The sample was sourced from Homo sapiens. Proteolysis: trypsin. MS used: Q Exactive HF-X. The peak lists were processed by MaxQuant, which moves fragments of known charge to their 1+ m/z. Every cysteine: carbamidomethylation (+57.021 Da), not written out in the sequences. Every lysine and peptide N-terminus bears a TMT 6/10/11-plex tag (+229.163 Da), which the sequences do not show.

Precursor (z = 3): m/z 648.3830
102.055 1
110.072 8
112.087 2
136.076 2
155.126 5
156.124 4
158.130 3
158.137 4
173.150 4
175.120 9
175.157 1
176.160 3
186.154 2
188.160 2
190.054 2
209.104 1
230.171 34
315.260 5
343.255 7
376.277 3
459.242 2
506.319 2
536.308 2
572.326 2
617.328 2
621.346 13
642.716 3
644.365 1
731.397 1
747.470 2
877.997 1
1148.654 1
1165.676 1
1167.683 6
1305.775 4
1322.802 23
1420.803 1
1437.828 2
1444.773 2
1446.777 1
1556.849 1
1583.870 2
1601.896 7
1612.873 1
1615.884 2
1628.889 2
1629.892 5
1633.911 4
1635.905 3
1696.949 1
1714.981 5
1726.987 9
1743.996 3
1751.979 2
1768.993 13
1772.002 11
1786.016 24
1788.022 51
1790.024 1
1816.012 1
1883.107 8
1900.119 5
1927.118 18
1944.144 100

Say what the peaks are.
- Imm-R-17, 112.087
- Imm-Y, 136.076
- y1, 175.120
- cleaved tag, 230.171
- a1, 315.260
- b1, 343.255
- b2, 506.319
- b3, 621.346
- precursor-17^3+, 642.716
- y5, 747.470
- y8-17, 1305.775
- y8, 1322.802
- y9-17, 1420.803
- y9, 1437.828
- y10-17, 1583.870

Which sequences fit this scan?
1. LYDSMKGKGTR	0.99

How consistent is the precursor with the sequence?
Theoretical m/z 648.3832; mass error -0.4 ppm.

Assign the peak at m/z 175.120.
m/z 175.120, ion y1, the last residue (R), charge 1+.

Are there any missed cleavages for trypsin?
2, namely after K6 and K8.